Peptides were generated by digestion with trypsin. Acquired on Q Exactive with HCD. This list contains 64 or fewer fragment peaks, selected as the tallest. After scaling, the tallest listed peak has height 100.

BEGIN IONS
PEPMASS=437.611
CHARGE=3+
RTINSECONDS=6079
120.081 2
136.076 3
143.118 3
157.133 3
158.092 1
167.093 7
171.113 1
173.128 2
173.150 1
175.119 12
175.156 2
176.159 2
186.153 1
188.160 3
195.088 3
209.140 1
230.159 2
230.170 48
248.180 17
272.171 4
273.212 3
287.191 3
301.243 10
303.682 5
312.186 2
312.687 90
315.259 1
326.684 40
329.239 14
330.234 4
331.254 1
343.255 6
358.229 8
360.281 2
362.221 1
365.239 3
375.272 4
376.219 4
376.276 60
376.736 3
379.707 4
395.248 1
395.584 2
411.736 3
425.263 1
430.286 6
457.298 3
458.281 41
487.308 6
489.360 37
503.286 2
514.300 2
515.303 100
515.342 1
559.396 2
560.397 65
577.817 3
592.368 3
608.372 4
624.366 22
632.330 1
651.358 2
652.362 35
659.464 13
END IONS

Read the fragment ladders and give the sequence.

The neutral mass of the precursor (m/z 437.611, 3+) is 1309.811 Da.

y ions read from the C-terminal end; the starting point is water plus a proton (19.018):
y1 376.276: +357.258 = K(+229.16)
y2 489.360: +113.084 = L/I
y3 560.397: +71.037 = A
y4 659.464: +99.067 = V
Step from the final y ion to the whole peptide (MH+): 651.35 = a gap, left open

The b-ion series, read from the N-terminus, with a start of 1.007 (one proton):
b1 329.239: +328.232 = V with the terminal +229.16
b2 458.281: +129.042 = E
b3 515.303: +57.022 = G
b4 652.362: +137.059 = H

Match = [TMT6plex]-VEGHVAIK[TMT6plex], mass (calc.) = 1309.812 Da. The ladders do not distinguish L from I.

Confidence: very strong
Identified fragments:
b3: 515.303
y3: 560.397
y1: 376.276
cleaved tag: 230.170
b2: 458.281
b4 2+: 326.684
y2: 489.360
b4: 652.362
a4: 624.366
b1: 329.239
y4: 659.464
a1: 301.243
int(GH-CO): 167.093
a2: 430.286
a3: 487.308
b5 2+: 376.219
y4 2+: 330.234
int(VA-CO): 143.118
int(GH): 195.088
b6 2+: 411.736
int(VA): 171.113